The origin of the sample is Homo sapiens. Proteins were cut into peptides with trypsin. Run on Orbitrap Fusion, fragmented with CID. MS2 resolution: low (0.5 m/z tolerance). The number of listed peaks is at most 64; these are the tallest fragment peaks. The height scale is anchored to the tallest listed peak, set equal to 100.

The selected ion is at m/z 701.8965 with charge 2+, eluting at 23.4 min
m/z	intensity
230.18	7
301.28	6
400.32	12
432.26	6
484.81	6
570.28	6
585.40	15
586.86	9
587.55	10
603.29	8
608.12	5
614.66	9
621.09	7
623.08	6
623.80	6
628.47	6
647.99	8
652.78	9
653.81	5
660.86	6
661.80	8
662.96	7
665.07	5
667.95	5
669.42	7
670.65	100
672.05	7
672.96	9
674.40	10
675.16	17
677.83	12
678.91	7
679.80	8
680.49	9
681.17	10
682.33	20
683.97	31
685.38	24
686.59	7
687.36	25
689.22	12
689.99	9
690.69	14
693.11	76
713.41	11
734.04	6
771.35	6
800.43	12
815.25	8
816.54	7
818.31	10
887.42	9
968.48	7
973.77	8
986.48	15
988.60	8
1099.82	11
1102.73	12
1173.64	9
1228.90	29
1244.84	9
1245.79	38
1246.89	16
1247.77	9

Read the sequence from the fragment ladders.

For precursor m/z 701.8965 and charge 2+: neutral mass 1401.778 Da.

From the C-terminus, the y series, with water plus one proton (19.018) as its origin:
y(n) 603.29: +584.27 = an unassigned stretch
y(n) 818.31: +215.02 = possibly N + T, or Q + S (order not shown)
y(n) 988.60: +170.29 = possibly A + V, or G + L/I (order not shown)
y(n) 1102.73: +114.13 = N
MH+ exceeds the last y ion by 300.06, corresponding to A with the terminal +229.16

Starting from a proton (1.007), the b series reads from the N-terminus:
b1 301.28: +300.27 = A with the terminal +229.16
b3 585.40: +284.12 = possibly F + H, or H + M(+15.99), or Q + R (order not shown)
b4 713.41: +128.01 = Q
b5 800.43: +87.02 = S
b6 887.42: +86.99 = S
b7 986.48: +99.06 = V
b8 1099.82: +113.34 = L/I
b9 1228.90: +129.08 = E
Subtract the last b ion from the whole peptide (MH+, less water): 155.88 = R

Together the steps give [TMT6plex]-AN[170.29]QSSVLER, with each open stretch written as its mass. Read L as L or I.

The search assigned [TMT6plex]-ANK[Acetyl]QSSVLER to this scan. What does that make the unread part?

K[Acetyl] weighs 170.106, for the gap of 170.29.
The whole peptide comes to 1401.778 Da, against 1401.778 measured.

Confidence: high, 99%
Identified fragments: y5 603.29, y7 818.31, y8 988.60, y9 1102.73, b1 301.28, b3 585.40, b4 713.41, b5 800.43, b6 887.42, b7 986.48, b8 1099.82, b9 1228.90, y3-NH3 400.32, b7-H2O 968.48, a4 685.38, parent-H2O++ 693.11